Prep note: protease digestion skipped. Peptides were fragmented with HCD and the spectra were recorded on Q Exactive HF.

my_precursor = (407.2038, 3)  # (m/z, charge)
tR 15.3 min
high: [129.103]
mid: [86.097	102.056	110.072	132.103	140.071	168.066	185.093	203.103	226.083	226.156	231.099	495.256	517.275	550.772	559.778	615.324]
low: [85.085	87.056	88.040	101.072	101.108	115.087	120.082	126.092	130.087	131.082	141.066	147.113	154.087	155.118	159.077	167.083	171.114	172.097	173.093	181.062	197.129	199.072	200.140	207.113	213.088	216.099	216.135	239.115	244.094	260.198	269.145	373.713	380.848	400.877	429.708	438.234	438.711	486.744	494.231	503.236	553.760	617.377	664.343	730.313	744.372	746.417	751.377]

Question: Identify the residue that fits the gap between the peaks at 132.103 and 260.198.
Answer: The step is 128.095; lysine (K) has residue mass 128.095 and matches it.

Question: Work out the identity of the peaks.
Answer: 86.097 imm. L/I, 87.056 imm. N, 101.108 imm. K, 102.056 imm. E, 132.103 y_1+, 203.103 a_2+, 213.088 b_2-H2O+, 231.099 b_2+, 260.198 y_2+, 373.713 y_6++, 438.234 y_7++, 486.744 y_8-NH3++, 495.256 y_8++, 550.772 y_9-H2O++, 559.778 y_9++, 617.377 y_5+, 746.417 y_6+

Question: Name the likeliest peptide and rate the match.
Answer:
  TENEERNSKL (0.99)